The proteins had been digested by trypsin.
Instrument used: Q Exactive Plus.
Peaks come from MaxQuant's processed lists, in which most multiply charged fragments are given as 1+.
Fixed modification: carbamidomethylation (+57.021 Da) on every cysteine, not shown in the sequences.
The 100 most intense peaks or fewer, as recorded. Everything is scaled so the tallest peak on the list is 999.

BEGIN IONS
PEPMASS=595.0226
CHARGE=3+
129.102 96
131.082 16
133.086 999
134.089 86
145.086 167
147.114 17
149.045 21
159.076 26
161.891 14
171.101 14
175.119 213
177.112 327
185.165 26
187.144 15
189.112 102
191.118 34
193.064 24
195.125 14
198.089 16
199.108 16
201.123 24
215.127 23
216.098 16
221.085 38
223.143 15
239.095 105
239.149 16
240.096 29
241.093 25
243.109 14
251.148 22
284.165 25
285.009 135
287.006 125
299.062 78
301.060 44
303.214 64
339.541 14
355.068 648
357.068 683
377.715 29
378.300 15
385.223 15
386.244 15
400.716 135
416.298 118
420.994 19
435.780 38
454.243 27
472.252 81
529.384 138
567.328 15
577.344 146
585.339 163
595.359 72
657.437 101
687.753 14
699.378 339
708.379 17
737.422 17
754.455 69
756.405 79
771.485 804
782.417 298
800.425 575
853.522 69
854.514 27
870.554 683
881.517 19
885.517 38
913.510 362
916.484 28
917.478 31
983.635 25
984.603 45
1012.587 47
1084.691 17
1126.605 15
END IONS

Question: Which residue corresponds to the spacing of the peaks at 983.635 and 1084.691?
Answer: Spacing 101.056 -> threonine (T), residue mass 101.048.

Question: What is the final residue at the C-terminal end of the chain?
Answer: R, that is, arginine.

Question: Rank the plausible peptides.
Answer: {"REVSLNTLVNQILKR": 0.99}

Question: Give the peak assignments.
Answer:
mz,ion
175.119,y1
198.089,internal NT-H2O
201.123,internal SL
216.098,internal NT
243.109,internal NQ
284.165,b5-H2O^2
303.214,y2
385.223,b3
386.244,y6^2
400.716,b7^2
416.298,y3
435.780,y7^2
454.243,b4-H2O
472.252,b4
529.384,y4
567.328,b5-H2O
585.339,b5
657.437,y5
699.378,b6
754.455,y6-NH3
771.485,y6
782.417,b7-H2O
800.425,b7
853.522,y7-NH3
870.554,y7
885.517,a8
913.510,b8
983.635,y8
1012.587,b9
1084.691,y9

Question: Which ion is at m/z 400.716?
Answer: The annotation at m/z 400.716 is b7^2, which stands for the first 7 residues (REVSLNT), charge 2+.

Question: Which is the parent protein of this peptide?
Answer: Uncharacterized protein (NVIE_017750, A0A060HHG0), residues 62 to 76.

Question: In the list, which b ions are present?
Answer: b3, b4, b5, b6, b7, b8 and b9.

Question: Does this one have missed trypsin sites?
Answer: Yes; the enzyme missed 2, after R1 and K14.